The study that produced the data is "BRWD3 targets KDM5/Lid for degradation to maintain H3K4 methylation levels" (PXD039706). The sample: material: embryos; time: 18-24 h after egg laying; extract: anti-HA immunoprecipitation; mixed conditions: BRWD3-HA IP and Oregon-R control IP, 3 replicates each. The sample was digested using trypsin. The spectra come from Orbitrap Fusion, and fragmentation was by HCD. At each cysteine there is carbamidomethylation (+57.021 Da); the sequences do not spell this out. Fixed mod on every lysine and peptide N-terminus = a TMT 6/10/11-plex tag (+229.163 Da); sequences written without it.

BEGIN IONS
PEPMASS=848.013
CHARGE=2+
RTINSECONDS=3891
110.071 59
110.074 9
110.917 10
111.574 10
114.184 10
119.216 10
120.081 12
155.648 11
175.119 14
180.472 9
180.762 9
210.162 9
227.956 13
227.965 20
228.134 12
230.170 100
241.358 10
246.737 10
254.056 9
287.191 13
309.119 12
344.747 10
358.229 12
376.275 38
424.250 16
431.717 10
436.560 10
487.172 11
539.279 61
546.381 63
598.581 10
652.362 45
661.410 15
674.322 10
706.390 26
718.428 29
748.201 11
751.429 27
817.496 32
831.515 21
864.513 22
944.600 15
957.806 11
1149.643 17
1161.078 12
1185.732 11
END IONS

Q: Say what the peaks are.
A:
110.071 → immonium H
230.170 → cleaved tag
287.191 → b1
376.275 → y1
424.250 → b2
539.279 → b3
546.381 → y3
652.362 → b4
661.410 → y4
718.428 → y5
751.429 → b5
831.515 → y6
864.513 → b6
944.600 → y7
1149.643 → b9

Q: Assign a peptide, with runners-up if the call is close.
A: GHDIVLIGN[Deamidated]GLK
Probability: 0.99

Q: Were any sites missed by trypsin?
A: No site was missed.

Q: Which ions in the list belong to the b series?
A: b1, b2, b3, b4, b5, b6 and b9.